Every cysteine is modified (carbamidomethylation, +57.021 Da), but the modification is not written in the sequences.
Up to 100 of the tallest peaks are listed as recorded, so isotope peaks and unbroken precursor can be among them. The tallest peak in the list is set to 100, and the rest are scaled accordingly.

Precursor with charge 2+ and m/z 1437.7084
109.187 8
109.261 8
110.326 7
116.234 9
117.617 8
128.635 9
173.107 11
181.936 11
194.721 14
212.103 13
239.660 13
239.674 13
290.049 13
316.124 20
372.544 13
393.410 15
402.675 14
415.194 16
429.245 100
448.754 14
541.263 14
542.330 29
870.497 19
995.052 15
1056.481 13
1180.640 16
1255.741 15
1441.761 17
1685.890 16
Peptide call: SNNVSWTWSQLDYLYFNTLLPNAK (probable)
Monoisotopic mass: 2873.4024 Da | Matched intensity: 44% | Cleavages seen: 6 of 23 | Neutral mass: 2873.402 Da | Stretches of unproven order: S1-N3, S5-L14, Y15-F16, N17-L19, P21-K24
Labelled peaks: 429.245 [y4], 542.330 [y5], 870.497 [y8], 1180.640 [y10], 316.124 [b3], 415.194 [b4], 212.103 [internal PN]

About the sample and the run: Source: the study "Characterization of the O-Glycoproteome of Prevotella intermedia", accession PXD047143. In terms of species, the sample is from Prevotella intermedia ATCC 25611 = DSM 20706. The sample: strain: ATCC 25611. Peptides were generated by digestion with trypsin. The data come from Orbitrap Fusion Lumos.